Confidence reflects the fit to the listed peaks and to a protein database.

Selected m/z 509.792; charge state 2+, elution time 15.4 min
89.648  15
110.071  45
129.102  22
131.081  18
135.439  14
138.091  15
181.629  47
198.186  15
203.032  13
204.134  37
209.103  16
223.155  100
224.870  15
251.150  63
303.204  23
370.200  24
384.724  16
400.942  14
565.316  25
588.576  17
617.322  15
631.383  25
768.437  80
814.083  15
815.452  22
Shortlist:
1. HIHAGTVVGK, almost certain
Modified residues: none | Elemental formula: C45H75N15O12 | Theoretical neutral mass: 1017.5720 Da | Bond coverage: 5 of 9 | Protein match: Ribulose bisphosphate carboxylase large chain (rbcL, O03042) | Location: 325-334 | Organism: Arabidopsis thaliana | Neutral mass: 1017.569 Da | Cleavage: one end was not made by the enzyme
Peaks accounted for:
89.648  15 unknown
110.071  45 imm(H)
129.102  22 y1-H2O
131.081  18 unknown
135.439  14 unknown
138.091  15 unknown
181.629  47 unknown
198.186  15 unknown
203.032  13 unknown
204.134  37 y2
209.103  16 int HA
223.155  100 a2
224.870  15 unknown
251.150  63 b2
303.204  23 y3
370.200  24 b3-H2O
384.724  16 y8++
400.942  14 unknown
565.316  25 unknown
588.576  17 unknown
617.322  15 b6
631.383  25 y7
768.437  80 y8
814.083  15 unknown
815.452  22 b8

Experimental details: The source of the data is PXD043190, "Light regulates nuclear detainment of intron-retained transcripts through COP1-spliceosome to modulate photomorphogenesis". Taxonomy: Arabidopsis thaliana. Enzyme: trypsin. For these measurements the instrument was Orbitrap Fusion and fragmentation was done by HCD.